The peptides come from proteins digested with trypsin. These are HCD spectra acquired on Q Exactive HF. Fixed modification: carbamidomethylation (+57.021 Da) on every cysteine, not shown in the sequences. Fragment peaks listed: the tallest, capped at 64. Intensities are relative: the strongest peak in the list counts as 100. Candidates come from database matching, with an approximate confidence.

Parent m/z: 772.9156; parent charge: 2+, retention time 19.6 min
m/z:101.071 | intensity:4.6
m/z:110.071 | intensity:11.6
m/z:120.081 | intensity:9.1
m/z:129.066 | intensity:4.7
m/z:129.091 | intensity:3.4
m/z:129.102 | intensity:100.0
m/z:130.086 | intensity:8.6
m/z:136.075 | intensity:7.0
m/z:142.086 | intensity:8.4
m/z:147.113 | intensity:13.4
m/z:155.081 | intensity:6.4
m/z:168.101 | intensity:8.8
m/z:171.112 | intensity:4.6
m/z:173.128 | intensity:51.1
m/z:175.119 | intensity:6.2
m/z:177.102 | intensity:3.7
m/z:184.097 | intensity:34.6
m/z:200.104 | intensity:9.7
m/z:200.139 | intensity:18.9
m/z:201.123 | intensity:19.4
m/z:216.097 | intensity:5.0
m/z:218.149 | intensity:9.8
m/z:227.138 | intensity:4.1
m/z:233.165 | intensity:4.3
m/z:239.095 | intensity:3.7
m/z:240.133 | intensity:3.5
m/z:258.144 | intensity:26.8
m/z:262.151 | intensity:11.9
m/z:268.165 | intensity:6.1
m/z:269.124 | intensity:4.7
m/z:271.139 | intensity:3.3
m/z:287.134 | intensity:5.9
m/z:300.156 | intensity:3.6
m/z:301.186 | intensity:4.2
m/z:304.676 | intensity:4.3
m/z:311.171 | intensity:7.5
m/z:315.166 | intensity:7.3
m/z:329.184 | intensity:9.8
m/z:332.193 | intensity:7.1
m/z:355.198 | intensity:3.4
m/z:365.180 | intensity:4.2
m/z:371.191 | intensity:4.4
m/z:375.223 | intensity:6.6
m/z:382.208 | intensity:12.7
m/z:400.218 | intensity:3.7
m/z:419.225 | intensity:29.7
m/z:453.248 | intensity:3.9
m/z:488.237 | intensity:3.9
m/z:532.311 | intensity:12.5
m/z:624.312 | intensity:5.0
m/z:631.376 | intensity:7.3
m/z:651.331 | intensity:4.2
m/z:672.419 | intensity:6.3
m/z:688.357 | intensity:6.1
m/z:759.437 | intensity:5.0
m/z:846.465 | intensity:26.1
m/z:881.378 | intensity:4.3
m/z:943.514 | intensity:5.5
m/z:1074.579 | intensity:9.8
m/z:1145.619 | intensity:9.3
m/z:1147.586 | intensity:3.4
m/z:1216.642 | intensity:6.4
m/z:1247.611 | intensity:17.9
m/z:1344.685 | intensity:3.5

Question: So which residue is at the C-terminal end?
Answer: Lysine, i.e. K.

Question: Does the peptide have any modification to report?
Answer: Yes, the peptide carries succinylation on K7.

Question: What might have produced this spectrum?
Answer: SIGAAAK(+100.02)SQVISNAK, probability 99%

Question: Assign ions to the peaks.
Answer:
- 101.071: imm(Q)
- 129.066: int. GA
- 129.102: y1-H2O
- 130.086: y1-NH3
- 147.113: y1
- 171.112: int. IG
- 173.128: a2
- 200.104: int. GAA
- 200.139: y2-H2O
- 201.123: b2
- 216.097: int. SQ
- 218.149: y2
- 240.133: b3-H2O
- 258.144: b3
- 271.139: int. GAAA
- 300.156: int. AK(+100.02)
- 301.186: a4
- 311.171: b4-H2O
- 315.166: y3-NH3
- 329.184: b4
- 332.193: y3
- 371.191: int. AAK(+100.02)
- 382.208: b5-H2O
- 400.218: b5
- 419.225: y4
- 453.248: b6-H2O
- 532.311: y5
- 631.376: y6
- 759.437: y7
- 846.465: y8
- 1074.579: y9
- 1145.619: y10
- 1216.642: y11

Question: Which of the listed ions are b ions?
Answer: b2, b3, b4 and b5.